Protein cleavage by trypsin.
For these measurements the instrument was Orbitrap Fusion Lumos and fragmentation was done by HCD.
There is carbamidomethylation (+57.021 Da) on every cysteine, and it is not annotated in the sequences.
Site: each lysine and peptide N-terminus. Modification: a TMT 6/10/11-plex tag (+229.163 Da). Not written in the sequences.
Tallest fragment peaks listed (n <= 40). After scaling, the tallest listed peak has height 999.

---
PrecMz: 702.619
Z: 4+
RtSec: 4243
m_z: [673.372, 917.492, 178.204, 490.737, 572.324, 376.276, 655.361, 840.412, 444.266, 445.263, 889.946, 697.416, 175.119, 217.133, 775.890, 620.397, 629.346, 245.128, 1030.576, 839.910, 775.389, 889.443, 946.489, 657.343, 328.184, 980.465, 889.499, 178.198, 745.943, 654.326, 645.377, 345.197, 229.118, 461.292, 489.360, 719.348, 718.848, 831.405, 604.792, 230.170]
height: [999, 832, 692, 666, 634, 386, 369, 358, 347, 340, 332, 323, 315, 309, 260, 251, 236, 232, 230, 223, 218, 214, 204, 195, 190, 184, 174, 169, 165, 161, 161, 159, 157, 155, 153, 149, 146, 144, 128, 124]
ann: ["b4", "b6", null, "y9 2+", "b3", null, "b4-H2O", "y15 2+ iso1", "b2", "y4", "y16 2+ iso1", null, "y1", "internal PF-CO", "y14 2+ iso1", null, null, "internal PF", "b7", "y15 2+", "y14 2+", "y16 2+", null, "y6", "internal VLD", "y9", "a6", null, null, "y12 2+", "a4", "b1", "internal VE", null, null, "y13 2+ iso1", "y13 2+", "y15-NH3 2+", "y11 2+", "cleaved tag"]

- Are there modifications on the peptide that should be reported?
  No modifications to list.

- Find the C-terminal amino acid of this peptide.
  That is arginine (R).

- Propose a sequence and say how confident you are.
  DVQTPFLVELEVLDGHEPDGGRR
Certainty: confident